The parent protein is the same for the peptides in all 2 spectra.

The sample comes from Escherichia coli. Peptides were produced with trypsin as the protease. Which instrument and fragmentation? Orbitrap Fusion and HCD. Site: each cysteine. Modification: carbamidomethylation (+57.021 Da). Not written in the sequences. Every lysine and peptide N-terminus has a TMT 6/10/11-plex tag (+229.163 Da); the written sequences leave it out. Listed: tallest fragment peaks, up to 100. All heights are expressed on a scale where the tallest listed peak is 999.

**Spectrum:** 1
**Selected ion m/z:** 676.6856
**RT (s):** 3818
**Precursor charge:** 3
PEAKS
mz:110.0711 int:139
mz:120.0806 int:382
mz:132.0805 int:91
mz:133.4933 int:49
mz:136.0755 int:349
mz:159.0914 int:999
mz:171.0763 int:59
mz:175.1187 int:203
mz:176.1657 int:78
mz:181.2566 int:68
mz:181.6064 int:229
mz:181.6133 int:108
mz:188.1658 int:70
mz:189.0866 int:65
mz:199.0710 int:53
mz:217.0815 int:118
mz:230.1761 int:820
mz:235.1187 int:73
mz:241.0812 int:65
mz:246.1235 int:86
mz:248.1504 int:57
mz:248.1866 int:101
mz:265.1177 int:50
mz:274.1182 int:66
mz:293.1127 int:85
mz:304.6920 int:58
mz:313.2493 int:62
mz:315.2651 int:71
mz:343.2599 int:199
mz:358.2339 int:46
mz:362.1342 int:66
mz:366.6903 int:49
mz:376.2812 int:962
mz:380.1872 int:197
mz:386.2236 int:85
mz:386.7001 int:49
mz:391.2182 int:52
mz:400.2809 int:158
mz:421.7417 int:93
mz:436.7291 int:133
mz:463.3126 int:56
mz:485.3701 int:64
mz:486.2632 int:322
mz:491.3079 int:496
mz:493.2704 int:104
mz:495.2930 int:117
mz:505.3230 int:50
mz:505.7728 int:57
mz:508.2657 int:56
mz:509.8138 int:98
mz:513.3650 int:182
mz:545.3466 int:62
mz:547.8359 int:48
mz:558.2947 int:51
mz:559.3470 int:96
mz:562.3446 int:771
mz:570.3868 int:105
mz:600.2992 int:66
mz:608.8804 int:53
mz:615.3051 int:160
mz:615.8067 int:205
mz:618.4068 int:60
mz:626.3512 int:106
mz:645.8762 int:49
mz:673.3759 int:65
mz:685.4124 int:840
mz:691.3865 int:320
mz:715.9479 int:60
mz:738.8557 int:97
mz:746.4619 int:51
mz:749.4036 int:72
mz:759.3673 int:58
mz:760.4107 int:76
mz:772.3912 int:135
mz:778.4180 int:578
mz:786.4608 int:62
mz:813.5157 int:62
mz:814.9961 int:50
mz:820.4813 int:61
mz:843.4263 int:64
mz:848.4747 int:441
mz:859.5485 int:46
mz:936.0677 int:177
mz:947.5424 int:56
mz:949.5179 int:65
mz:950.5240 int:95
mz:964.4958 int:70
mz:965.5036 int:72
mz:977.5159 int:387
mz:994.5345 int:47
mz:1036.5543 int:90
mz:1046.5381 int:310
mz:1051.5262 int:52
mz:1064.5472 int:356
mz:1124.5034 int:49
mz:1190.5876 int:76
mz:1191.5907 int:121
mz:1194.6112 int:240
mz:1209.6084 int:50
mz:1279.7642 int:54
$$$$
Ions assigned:
m/z 136.08: imm. Y
m/z 159.09: imm. W
m/z 189.09: internal ES-CO
m/z 199.07: internal ES-H2O
m/z 217.08: internal ES
m/z 246.12: internal SW-CO
m/z 265.12: internal YE-CO
m/z 274.12: internal SW
m/z 293.11: internal YE
m/z 315.27: a1
m/z 343.26: b1
m/z 376.28: y1
m/z 400.28: b2
m/z 485.37: a3
m/z 491.31: y2
m/z 513.37: b3
m/z 562.34: y3
m/z 570.39: b4
m/z 673.38: y4-H2O
m/z 685.41: b5
m/z 691.39: y4
m/z 760.41: y5-H2O
m/z 778.42: y5
m/z 820.48: a6
m/z 848.47: b6
m/z 964.50: y6
m/z 965.50: y6+i
m/z 977.52: b7
m/z 1036.55: a8
m/z 1046.54: b8-H2O
m/z 1051.53: y7
m/z 1064.55: b8
Likeliest peptide: LGIGDYESWSEADK
ID confidence: 99%

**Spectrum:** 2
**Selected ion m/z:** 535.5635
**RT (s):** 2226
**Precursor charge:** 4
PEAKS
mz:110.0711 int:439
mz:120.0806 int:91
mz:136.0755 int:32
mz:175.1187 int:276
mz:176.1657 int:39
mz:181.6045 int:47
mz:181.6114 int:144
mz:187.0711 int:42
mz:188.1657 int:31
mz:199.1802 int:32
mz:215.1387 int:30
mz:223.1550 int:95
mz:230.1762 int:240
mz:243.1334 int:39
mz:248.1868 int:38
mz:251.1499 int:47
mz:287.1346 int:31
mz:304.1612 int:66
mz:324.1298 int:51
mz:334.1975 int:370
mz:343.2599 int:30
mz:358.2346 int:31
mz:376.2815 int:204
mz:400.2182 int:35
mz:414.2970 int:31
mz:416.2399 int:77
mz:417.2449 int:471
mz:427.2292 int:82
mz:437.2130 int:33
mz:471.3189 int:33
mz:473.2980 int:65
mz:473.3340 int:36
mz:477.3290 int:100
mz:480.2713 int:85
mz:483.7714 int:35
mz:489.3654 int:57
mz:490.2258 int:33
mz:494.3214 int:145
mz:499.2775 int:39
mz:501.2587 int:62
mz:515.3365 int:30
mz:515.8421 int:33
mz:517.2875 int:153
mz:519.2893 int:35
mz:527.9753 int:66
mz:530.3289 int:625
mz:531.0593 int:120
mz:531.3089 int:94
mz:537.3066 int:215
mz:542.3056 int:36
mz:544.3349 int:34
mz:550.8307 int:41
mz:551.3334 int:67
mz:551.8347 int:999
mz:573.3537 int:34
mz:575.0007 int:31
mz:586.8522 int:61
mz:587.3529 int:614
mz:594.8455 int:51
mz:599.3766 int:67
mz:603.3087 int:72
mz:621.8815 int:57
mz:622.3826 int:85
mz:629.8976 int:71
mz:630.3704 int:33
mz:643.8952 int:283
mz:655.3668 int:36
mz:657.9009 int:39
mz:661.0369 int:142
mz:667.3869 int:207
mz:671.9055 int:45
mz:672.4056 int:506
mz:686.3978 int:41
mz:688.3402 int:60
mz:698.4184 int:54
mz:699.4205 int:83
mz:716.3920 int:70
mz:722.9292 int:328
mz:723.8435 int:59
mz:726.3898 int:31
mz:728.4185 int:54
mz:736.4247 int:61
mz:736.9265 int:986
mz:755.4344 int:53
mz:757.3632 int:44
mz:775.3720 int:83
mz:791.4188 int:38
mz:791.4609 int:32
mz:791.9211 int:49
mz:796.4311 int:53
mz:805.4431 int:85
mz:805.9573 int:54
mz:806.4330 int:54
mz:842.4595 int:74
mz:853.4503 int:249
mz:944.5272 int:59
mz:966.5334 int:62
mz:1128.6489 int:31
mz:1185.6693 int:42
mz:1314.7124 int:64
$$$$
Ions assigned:
m/z 110.07: imm. H
m/z 175.12: y1
m/z 187.07: internal DA
m/z 215.14: internal TI
m/z 223.16: internal HI-CO
m/z 243.13: internal LE
m/z 251.15: internal HI
m/z 287.13: y2-NH3
m/z 304.16: y2
m/z 324.13: internal GEH
m/z 334.20: y5^2
m/z 400.22: y3-NH3
m/z 416.24: b2
m/z 417.24: y3
m/z 427.23: y7^2
m/z 437.21: internal LGEH
m/z 483.77: y8^2
m/z 494.32: b5^2
m/z 499.28: b3-H2O
m/z 517.29: b3
m/z 519.29: y9^2
m/z 530.33: y4
m/z 531.06: parent-H2O^4
m/z 531.31: parent-NH3^4
m/z 537.31: b11^3
m/z 551.83: b6^2
m/z 575.00: b12^3
m/z 587.35: b7^2
m/z 630.37: b4
m/z 643.90: b8^2
m/z 667.39: y5
m/z 672.41: b9^2
m/z 728.42: b10-NH3^2
m/z 736.93: b10^2
m/z 755.43: y11^2
m/z 796.43: y6
m/z 805.44: b11^2
m/z 853.45: y7
m/z 966.53: y8
Likeliest peptide: GETIKDALGEHILER
ID confidence: 99%

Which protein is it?
Phosphoenolpyruvate carboxylase (ppc, Q8X743).

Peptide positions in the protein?
GETIKDALGEHILER (20-34), LGIGDYESWSEADK (413-426).

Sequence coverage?
Coverage 3% (29/883 residues).